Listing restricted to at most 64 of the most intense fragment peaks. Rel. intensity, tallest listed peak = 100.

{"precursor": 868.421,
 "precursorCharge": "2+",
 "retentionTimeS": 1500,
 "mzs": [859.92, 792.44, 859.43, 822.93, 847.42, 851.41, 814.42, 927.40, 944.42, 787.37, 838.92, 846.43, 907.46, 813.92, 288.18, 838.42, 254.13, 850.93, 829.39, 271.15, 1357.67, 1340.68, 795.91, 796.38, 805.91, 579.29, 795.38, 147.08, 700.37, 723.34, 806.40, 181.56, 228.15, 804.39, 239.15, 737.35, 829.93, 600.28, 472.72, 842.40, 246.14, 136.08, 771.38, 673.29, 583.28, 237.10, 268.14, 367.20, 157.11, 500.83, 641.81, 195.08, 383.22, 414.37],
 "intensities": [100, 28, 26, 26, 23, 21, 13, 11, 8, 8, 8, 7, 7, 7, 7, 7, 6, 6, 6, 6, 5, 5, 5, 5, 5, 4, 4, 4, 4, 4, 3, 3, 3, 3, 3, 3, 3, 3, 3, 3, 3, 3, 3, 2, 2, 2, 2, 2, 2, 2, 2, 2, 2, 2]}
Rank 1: NRC[Carbamidomethyl]QNRDVRQYVQ
How sure: confident, 99%
Also possible: none close
Elemental formula: C69H114N28O23S | Cleavages seen: 6 of 12 | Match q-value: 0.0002 | Protein match: Lysozyme C (LYZ, P61626) | Taxon: Homo sapiens | Precursor neutral mass: 1734.827 Da
Labelled peaks:
136.08,Y immonium
147.08,y1
246.14,y2
254.13,b2-NH3
271.15,b2
472.72,b7²⁺
673.29,b5
737.35,b11-NH3²⁺
792.44,y6
795.38,b12²⁺
829.39,b6
859.43,prec-H2O²⁺
859.92,prec-NH3²⁺
907.46,y7
927.40,b7-NH3
944.42,b7

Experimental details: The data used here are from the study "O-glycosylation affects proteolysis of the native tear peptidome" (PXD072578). Organism of origin: Homo sapiens. The sample: material: tear fluid; extract: endogenous peptides (10 kDa filtrate). These peptides were analyzed without prior protease digestion. Spectra from Orbitrap Eclipse, fragmentation method HCD.